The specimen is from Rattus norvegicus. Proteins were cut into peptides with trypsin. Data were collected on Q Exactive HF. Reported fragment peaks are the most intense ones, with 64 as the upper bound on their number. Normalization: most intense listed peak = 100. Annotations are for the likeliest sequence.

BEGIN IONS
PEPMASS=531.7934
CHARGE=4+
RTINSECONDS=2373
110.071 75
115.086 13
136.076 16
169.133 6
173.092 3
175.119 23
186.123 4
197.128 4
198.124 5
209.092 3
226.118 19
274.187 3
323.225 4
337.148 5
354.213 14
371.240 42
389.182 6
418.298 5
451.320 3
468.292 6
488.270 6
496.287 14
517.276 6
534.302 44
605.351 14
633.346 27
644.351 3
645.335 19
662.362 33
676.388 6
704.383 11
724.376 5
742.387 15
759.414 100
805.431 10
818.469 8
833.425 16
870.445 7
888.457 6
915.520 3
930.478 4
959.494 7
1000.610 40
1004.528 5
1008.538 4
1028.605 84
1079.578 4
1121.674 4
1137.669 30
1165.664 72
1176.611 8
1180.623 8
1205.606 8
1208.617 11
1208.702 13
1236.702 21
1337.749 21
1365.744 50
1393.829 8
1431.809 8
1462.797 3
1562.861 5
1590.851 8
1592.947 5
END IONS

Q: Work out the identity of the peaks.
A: [(175.119, "y1 +R"), (274.187, "y2 +V"), (371.240, "y3 +P"), (186.123, "y3++"), (534.302, "y4 +Y"), (759.414, "y6 +PQ"), (888.457, "y7 +E"), (959.494, "y8 +A"), (418.298, "b1 +[TMTpro]-L"), (662.362, "b3 +DE"), (818.469, "b4 +R"), (915.520, "b5 +P"), (1028.605, "b6 +I"), (1165.664, "b7 +H"), (1236.702, "b8 +A"), (1365.744, "b9 +E"), (1462.797, "b10 +P"), (488.270, "b10+++"), (1590.851, "b11 +Q"), (354.213, "y3-NH3"), (517.276, "y4-NH3"), (645.335, "y5-NH3"), (742.387, "y6-NH3"), (870.445, "y7-H2O"), (644.351, "b3-H2O"), (1000.610, "a6"), (1137.669, "a7"), (1208.702, "a8"), (1337.749, "a9"), (1562.861, "a11"), (169.133, "int PV-CO"), (197.128, "int PV"), (198.124, "int PQ-CO"), (226.118, "int PQ"), (389.182, "int PQY"), (496.287, "int ERPI"), (110.071, "Imm-H"), (136.076, "Imm-Y")]

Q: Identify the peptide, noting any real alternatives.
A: [TMTpro]-LDERPIHAEPQYPVR
Probability correct: 0.99